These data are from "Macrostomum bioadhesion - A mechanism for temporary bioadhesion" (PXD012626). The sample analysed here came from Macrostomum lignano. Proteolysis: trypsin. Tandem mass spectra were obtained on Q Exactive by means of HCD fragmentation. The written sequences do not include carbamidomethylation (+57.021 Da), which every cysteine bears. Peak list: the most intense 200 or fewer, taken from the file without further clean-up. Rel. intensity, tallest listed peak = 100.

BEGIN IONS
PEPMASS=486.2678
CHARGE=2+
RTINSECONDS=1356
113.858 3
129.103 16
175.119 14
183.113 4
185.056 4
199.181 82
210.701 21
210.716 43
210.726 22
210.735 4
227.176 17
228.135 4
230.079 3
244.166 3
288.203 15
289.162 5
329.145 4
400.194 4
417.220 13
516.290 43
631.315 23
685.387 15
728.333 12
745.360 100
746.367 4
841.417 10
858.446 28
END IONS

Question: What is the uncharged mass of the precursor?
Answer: 970.521 Da, which is the difference m/z − 1.00728 multiplied by 2.

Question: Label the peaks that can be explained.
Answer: 175.119 (y1), 289.162 (y2), 417.220 (y3), 516.290 (y4), 631.315 (y5), 745.360 (y6), 858.446 (y7), 227.176 (b2), 400.194 (y3-17), 728.333 (y6-17), 841.417 (y7-17), 199.181 (a2), 228.135 (internal LN), 230.079 (internal ND), 329.145 (internal NDV), 746.367 (y6+i)

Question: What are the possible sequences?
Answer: ILNDVQNR
Confidence: confident, 99%
Alternative assignments: none

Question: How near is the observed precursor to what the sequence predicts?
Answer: Error +1.5 ppm vs. calculated m/z 486.2671.

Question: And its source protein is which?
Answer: RNA helicase (A0A1I8G6U9), residues 405 to 412; the same sequence is also encoded elsewhere (other genes: 7).

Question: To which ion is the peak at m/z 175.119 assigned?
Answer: The m/z 175.119 peak is y1, meaning the last residue (R), charge 1+.

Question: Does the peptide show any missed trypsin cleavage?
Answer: Zero missed sites.